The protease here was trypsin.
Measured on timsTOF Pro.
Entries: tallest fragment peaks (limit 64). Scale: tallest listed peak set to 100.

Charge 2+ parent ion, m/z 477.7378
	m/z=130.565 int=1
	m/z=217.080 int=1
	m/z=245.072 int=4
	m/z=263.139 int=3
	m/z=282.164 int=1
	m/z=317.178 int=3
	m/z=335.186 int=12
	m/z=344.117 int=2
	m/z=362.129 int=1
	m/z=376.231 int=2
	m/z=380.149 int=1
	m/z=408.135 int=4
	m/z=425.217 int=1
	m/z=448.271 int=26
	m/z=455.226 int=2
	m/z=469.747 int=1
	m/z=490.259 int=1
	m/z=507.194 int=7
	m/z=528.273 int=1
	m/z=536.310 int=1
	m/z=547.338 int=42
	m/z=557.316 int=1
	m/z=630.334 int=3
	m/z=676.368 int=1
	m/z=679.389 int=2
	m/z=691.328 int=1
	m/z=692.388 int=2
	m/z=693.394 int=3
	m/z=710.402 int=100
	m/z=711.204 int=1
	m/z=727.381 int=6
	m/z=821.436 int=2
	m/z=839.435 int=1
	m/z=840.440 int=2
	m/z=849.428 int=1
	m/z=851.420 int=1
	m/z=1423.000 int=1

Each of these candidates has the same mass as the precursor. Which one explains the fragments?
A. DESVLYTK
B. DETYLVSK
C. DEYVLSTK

Answer: C
Matched ions (b and y): 3 for A, 3 for B and 7 for C.

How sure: near certain, 99%
Fragment ions: {"a2": 217.080, "b2": 245.072, "y3-18": 317.178, "y3": 335.186, "a3": 380.149, "b3": 408.135, "y4": 448.271, "b4": 507.194, "y5": 547.338, "y6-18": 692.388, "y6": 710.402, "y7-18": 821.436, "y7": 839.435}